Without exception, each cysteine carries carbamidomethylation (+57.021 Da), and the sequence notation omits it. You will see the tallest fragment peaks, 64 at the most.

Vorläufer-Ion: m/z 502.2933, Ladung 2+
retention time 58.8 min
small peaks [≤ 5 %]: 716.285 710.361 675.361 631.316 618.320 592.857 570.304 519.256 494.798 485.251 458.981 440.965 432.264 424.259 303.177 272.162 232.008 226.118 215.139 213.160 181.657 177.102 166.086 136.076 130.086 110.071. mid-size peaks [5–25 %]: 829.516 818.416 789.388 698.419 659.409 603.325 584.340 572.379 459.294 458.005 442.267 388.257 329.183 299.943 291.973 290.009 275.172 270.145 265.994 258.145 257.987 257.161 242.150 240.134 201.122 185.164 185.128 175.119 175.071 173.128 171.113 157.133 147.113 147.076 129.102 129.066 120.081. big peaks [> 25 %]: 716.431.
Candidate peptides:
#1 SSIGSLAIQK, probability 0.99
Theoretical neutral mass: 1002.5710 Da | Explained intensity: 62% | From protein: Uncharacterized protein Rv3403c (Rv3403c, P9WKZ5) | Observed mass: 1002.572 Da | Residues the ladder does not order: none
Peaks accounted for:
129.102 y1-H2O+
130.086 y1-NH3+
147.076 a2+
147.113 y1+
157.133 internal LA-CO
171.113 internal IG
173.128 internal SI-CO
175.071 b2+
185.128 internal LA
201.122 internal SI
242.150 internal IQ
257.161 y2-H2O+
258.145 y2-NH3+
270.145 b3-H2O+
272.162 internal SLA
275.172 y2+
329.183 internal GSLA
388.257 y3+
442.267 y4-NH3+
459.294 y4+
572.379 y5+
659.409 y6+
698.419 y7-H2O+
716.431 y7+
829.516 y8+
Further peaks fit a co-eluting peptide: LRGEFISAAQEAGR (3+, m/z 502.27): y1+ 175.119, y3+ 303.177, b5+ 603.325, y6+ 631.316, y8+ 789.388

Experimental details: In terms of species, the sample is from Mycobacterium tuberculosis H37Rv. Cultures induced with anhydrotetracycline 36 h, labelled with azidohomoalanine 12 h; newly synthesized proteins captured on alkyne click-chemistry resin, on-column trypsin digestion; label-free LC-MS/MS on Orbitrap Eclipse. The digestion used trypsin. Data acquired on Orbitrap Eclipse.